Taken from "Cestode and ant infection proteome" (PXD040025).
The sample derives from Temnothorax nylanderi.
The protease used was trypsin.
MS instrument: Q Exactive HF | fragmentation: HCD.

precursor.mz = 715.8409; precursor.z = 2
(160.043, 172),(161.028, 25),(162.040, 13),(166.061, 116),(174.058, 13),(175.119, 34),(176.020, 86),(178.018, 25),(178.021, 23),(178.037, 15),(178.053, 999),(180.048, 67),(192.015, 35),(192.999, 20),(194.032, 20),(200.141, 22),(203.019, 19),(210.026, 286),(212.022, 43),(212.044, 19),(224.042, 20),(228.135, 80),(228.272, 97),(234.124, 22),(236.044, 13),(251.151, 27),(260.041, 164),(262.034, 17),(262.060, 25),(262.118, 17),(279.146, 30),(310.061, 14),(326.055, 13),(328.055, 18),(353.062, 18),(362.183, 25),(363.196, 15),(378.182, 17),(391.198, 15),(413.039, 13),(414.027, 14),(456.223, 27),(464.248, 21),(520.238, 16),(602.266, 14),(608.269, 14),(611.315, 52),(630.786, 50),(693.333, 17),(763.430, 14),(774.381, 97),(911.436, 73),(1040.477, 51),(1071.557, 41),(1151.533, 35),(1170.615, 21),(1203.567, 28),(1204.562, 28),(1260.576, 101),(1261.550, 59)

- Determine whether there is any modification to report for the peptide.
  Yes, the peptide has carbamidomethylation on the N-terminus.

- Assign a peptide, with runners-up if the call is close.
  [Carbamidomethyl]-IGYEHYFTTSR [strong, 85%]

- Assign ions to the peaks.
  * 1260.576 = y10
* 774.381 = y6
* 228.135 = b2
* 911.436 = y7
* 611.315 = y5
* 1040.477 = y8
* 630.786 = y10^2+
* 1151.533 = b9-18
* 175.119 = y1
* 456.223 = y7^2+
* 200.141 = a2
* 464.248 = y4
* 520.238 = b4
* 363.196 = y3
* 391.198 = b3
* 602.266 = y9^2+

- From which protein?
  Venom dipeptidyl peptidase 4-like (LOC112454414, A0A6J1PQI7, Temnothorax curvispinosus), residues 444 to 454; it is shared, with other genes numbering 2.

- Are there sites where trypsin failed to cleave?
  There are none.

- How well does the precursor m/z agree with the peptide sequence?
  The calculated value is m/z 715.8386, and the resulting error is +3.2 ppm.

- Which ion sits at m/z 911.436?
  You are looking at y7 at m/z 911.436, which corresponds to the last 7 residues (HYFTTSR), charge 1+.